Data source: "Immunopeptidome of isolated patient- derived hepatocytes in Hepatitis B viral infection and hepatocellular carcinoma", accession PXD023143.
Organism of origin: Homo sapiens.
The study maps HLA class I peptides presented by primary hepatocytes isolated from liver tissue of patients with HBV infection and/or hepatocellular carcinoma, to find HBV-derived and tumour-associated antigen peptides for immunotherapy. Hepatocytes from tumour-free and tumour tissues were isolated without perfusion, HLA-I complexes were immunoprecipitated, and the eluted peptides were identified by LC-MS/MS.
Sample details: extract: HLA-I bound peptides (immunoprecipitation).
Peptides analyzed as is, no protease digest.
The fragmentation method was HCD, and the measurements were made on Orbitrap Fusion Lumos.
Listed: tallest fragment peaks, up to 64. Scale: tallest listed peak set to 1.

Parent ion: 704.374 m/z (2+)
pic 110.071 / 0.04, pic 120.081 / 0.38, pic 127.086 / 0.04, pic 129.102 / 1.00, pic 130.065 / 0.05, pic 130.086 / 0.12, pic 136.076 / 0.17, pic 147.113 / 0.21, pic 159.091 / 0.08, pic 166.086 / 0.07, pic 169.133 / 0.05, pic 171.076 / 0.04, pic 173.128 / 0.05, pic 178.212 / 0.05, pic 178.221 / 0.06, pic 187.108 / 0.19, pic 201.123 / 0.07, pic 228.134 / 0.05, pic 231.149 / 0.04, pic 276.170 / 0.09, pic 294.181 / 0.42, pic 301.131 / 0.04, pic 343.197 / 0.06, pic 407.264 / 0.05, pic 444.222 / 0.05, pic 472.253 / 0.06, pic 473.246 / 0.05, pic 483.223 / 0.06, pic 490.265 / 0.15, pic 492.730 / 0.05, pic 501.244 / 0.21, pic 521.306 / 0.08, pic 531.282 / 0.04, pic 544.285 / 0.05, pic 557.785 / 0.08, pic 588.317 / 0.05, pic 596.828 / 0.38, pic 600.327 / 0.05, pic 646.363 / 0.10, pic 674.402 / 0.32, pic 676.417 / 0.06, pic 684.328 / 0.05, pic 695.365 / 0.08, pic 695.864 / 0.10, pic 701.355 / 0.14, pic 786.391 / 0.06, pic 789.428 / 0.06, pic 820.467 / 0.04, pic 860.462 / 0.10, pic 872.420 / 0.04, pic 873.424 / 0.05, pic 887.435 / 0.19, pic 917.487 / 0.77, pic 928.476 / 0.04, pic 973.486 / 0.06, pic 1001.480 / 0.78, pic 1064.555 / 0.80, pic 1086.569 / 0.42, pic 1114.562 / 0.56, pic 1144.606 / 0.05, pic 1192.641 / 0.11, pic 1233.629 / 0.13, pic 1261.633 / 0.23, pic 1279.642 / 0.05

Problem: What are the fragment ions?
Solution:
147.113 → y1 +K
294.181 → y2 +F
407.264 → y3 +I
521.306 → y4 +N
820.467 → y6 +LW
473.246 → b4
701.355 → b6 +DL
887.435 → b7 +W
444.222 → b7^2
1001.480 → b8 +N
501.244 → b8^2
1114.562 → b9 +I
557.785 → b9^2
1261.633 → b10 +F
129.102 → y1-H2O
130.086 → y1-NH3
276.170 → y2-H2O
917.487 → y7-H2O
171.076 → b2-H2O
684.328 → b6-NH3
492.730 → b8-NH3^2
973.486 → a8
1086.569 → a9
1233.629 → a10
695.365 → parent-H2O^2
695.864 → parent-NH3^2
228.134 → int(NI)
301.131 → int(WN)
120.081 → imm F
159.091 → imm W

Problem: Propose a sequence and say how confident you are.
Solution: STQRDLWNIFK
Confidence: almost certain, 99%
Close rivals: none found

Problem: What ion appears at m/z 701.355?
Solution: mz=701.355; ion=b6; description=the first 6 residues (STQRDL), charge 1+

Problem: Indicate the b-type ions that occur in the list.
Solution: b4, b6, b7, b8, b9 and b10.

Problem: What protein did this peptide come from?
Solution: L-selectin (SELL, P14151), residues 9 to 19.